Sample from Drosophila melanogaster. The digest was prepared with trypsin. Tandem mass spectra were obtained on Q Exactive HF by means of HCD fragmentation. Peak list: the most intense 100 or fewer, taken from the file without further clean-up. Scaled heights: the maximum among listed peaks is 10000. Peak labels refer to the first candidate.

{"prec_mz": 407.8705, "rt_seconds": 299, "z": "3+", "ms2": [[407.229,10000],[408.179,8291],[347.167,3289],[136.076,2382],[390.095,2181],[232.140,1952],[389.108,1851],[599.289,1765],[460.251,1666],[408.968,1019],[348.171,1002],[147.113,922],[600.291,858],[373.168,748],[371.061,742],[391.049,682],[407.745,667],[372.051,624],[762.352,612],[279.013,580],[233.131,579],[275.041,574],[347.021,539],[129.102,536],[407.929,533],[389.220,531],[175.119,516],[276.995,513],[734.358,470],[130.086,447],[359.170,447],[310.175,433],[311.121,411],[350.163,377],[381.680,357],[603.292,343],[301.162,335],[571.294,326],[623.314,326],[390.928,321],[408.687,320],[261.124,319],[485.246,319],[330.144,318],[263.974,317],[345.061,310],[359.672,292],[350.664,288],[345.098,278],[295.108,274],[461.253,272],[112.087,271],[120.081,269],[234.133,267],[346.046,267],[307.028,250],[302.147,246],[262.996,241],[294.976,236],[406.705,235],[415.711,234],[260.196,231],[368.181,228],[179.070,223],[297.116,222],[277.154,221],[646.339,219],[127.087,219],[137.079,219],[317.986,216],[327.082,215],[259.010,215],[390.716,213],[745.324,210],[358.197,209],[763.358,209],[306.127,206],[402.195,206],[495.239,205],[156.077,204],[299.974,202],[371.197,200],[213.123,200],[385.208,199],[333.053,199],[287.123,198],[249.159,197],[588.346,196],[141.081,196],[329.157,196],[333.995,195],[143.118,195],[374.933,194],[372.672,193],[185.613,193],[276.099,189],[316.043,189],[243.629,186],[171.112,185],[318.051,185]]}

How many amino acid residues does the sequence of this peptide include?
It has 11 residues.

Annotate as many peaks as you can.
y1 = 175.119, y2 = 232.140, y3 = 347.167, y4 = 460.251, y5 = 623.314, b3 = 301.162, b5 = 485.246, b6 = 599.289, b7 = 762.352, b7²⁺ = 381.680, y3-H2O = 329.157, y3-NH3 = 330.144, b7-NH3 = 745.324, b7-H2O²⁺ = 372.672, b7-NH3²⁺ = 373.168, a6 = 571.294, a7 = 734.358, precursor-NH3³⁺ = 402.195, immonium R-NH3 = 112.087, immonium Y = 136.076, immonium Y iso1 = 137.079, y3 iso1 = 348.171, y4 iso1 = 461.253, b6 iso1 = 600.291, b7 iso1 = 763.358

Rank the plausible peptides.
SRGPSNYLN[Deamidated]GR
Certainty: 99%